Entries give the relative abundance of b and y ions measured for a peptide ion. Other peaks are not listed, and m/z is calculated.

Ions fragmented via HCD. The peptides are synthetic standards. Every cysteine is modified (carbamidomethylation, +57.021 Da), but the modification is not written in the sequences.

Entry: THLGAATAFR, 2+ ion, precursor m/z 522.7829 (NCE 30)
175.119; 40 [y1+]
239.114; 939 [b2+]
322.187; 10 [y2+]
352.198; 370 [b3+]
409.219; 30 [b4+]
472.259; 270 [y9++]
480.257; 40 [b5+]
494.272; 50 [y4+]
551.294; 10 [b6+]
565.309; 70 [y5+]
636.346; 70 [y6+]
693.368; 759 [y7+]
806.452; 999 [y8+]

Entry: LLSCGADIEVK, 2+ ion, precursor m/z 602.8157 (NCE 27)
147.113; 60 [y1+]
227.175; 370 [b2+]
246.181; 90 [y2+]
314.207; 100 [b3+]
375.224; 40 [y3+]
446.216; 100 [y8++]
474.238; 10 [b4+]
488.308; 70 [y4+]
489.732; 130 [y9++]
546.274; 150 [y10++]
603.335; 280 [y5+]
674.372; 50 [y6+]
717.324; 20 [b7+]
731.393; 410 [y7+]
891.424; 290 [y8+]
959.450; 20 [b9+]
978.456; 999 [y9+]
1058.519; 10 [b10+]
1091.540; 80 [y10+]

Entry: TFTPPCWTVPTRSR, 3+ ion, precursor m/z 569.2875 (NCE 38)
175.119; 150 [y1+]
249.123; 320 [b2+]
262.151; 20 [y2+]
308.680; 10 [y5++]
350.171; 40 [b3+]
408.738; 20 [y7++]
501.778; 150 [y8++]
581.793; 270 [y9++]
616.353; 170 [y5+]
630.319; 999 [y10++]
678.846; 809 [y11++]
715.421; 50 [y6+]
729.370; 310 [y12++]
816.469; 60 [y7+]
1002.548; 50 [y8+]
1162.579; 40 [y9+]
1259.631; 60 [y10+]

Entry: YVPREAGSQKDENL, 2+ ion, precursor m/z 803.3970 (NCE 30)
246.145; 100 [y2+]
263.139; 250 [b2+]
616.307; 400 [b11++]
618.309; 200 [y5+]
645.336; 100 [b5+]
672.331; 999 [y12++]
680.828; 599 [b12++]
716.373; 150 [b6+]
721.865; 50 [y13++]
737.850; 450 [b13++]
773.394; 100 [b7+]
860.426; 100 [b8+]
988.485; 350 [b9+]
1116.580; 200 [b10+]
1231.607; 150 [b11+]
1343.655; 300 [y12+]

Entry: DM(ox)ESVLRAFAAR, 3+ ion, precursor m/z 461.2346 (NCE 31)
175.119; 50 [y1+]
263.070; 80 [b2+]
317.193; 40 [y3+]
346.204; 50 [y6++]
392.112; 20 [b3+]
402.746; 110 [y7++]
452.280; 150 [y8++]
464.262; 30 [y4+]
495.796; 609 [y9++]
535.299; 60 [y5+]
560.317; 999 [y10++]
633.835; 10 [y11++]

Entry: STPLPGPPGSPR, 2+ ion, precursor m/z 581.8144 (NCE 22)
189.087; 60 [b2+]
286.140; 80 [b3+]
382.706; 440 [y8++]
399.224; 270 [b4+]
487.775; 999 [y10++]
496.277; 20 [b5+]
538.298; 10 [y11++]
553.298; 20 [b6+]
610.331; 40 [y6+]
667.352; 40 [y7+]
764.405; 849 [y8+]
877.489; 20 [y9+]
974.542; 80 [y10+]

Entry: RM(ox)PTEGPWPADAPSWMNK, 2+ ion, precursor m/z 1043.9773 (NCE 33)
147.113; 559 [y1+]
261.156; 859 [y2+]
304.144; 100 [b2+]
392.196; 679 [y3+]
578.276; 380 [y4+]
631.287; 380 [b5+]
688.308; 200 [b6+]
762.360; 999 [y6+]
785.361; 140 [b7+]
833.397; 819 [y7+]
948.424; 220 [y8+]
971.440; 799 [b8+]
1019.461; 140 [y9+]
1116.514; 559 [y10+]
1254.557; 579 [b11+]
1325.594; 420 [b12+]
1399.646; 120 [y12+]
1456.668; 200 [y13+]
1509.679; 140 [b14+]
1695.758; 140 [b15+]

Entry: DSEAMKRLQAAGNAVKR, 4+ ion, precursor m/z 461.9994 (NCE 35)
175.119; 999 [y1+]
201.645; 50 [y3++]
203.066; 170 [b2+]
237.163; 80 [y4++]
294.185; 50 [y5++]
303.214; 400 [y2+]
322.696; 60 [y6++]
332.109; 90 [b3+]
343.205; 30 [y10+++]
358.214; 80 [y7++]
393.733; 40 [y8++]
395.239; 50 [y11+++]
402.282; 320 [y3+]
403.146; 40 [b4+]
437.937; 150 [y12+++]
457.762; 70 [y9++]
473.319; 200 [y4+]
481.617; 270 [y13+++]
505.296; 420 [y14+++]
514.304; 30 [y10++]
530.266; 80 [b9++]
548.310; 140 [y15+++]
577.321; 90 [y16+++]
587.362; 120 [y5+]
592.355; 180 [y11++]
629.814; 50 [b12++]
644.384; 320 [y6+]
656.402; 230 [y12++]
686.836; 90 [b13++]
715.421; 130 [y7+]
721.922; 150 [y13++]
786.458; 110 [y8+]

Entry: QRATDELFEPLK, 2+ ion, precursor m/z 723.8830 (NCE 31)
147.113; 320 [y1+]
260.197; 100 [y2+]
285.167; 40 [b2+]
351.164; 10 [b6++]
357.250; 999 [y3+]
407.706; 50 [b7++]
457.252; 10 [b4+]
481.241; 50 [b8++]
486.292; 90 [y4+]
545.762; 60 [b9++]
572.279; 220 [b5+]
594.288; 40 [b10++]
633.361; 40 [y5+]
701.321; 140 [b6+]
746.445; 40 [y6+]
814.405; 260 [b7+]
875.487; 90 [y7+]
961.474; 190 [b8+]
990.514; 10 [y8+]
1090.516; 759 [b9+]
1162.599; 40 [y10+]
1300.653; 100 [b11+]

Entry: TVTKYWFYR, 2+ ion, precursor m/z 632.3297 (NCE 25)
175.119; 80 [y1+]
201.123; 350 [b2+]
302.171; 130 [b3+]
338.182; 50 [y2+]
430.266; 50 [b4+]
481.748; 180 [y6++]
485.251; 120 [y3+]
532.272; 999 [y7++]
581.806; 120 [y8++]
593.329; 120 [b5+]
671.330; 440 [y4+]
779.409; 50 [b6+]
834.393; 919 [y5+]
926.477; 20 [b7+]
962.488; 280 [y6+]
1063.536; 869 [y7+]
1089.540; 20 [b8+]

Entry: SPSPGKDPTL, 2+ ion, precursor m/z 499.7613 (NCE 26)
132.102; 130 [y1+]
185.092; 619 [b2+]
233.150; 50 [y2+]
272.124; 380 [b3+]
330.202; 90 [y3+]
364.203; 400 [y7++]
369.177; 20 [b4+]
383.690; 40 [b8++]
407.719; 370 [y8++]
434.214; 210 [b9++]
445.229; 40 [y4+]
456.245; 310 [y9++]
554.293; 30 [b6+]
573.324; 20 [y5+]
630.346; 160 [y6+]
669.320; 70 [b7+]
727.398; 999 [y7+]
766.373; 30 [b8+]
814.430; 470 [y8+]
867.421; 100 [b9+]

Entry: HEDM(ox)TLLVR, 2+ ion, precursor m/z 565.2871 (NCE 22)
175.119; 280 [y1+]
267.109; 999 [b2+]
274.187; 70 [y2+]
382.136; 190 [b3+]
387.271; 100 [y3+]
428.697; 20 [b7++]
496.758; 70 [y8++]
500.355; 40 [y4+]
529.171; 40 [b4+]
601.403; 50 [y5+]
630.219; 20 [b5+]
743.303; 50 [b6+]
748.439; 160 [y6+]
856.387; 70 [b7+]
863.466; 799 [y7+]
955.455; 140 [b8+]
992.508; 500 [y8+]

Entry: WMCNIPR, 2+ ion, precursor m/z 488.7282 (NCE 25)
175.119; 20 [y1+]
272.172; 210 [y2+]
318.127; 120 [b2+]
330.168; 40 [y5++]
385.256; 40 [y3+]
395.689; 40 [y6++]
478.158; 50 [b3+]
499.299; 180 [y4+]
592.201; 20 [b4+]
659.329; 999 [y5+]
705.285; 30 [b5+]
790.370; 519 [y6+]

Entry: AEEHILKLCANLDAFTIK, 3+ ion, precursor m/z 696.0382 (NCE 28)
147.113; 571 [y1+]
201.087; 428 [b2+]
260.197; 285 [y2+]
361.245; 143 [y3+]
467.188; 428 [b4+]
547.787; 285 [b9++]
579.350; 428 [y5+]
580.273; 714 [b5+]
583.305; 285 [b10++]
640.327; 285 [b11++]
693.357; 571 [b6+]
694.377; 999 [y6+]
696.869; 714 [b12++]
697.379; 571 [y12++]
753.921; 999 [y13++]
789.901; 428 [b14++]
807.461; 428 [y7+]
810.463; 714 [y14++]
821.452; 143 [b7+]
863.435; 143 [b15++]
878.993; 428 [y15++]
913.959; 143 [b16++]
921.504; 428 [y8+]
934.536; 285 [b8+]
943.514; 285 [y16++]
992.541; 571 [y9+]
1152.572; 428 [y10+]
1265.656; 285 [y11+]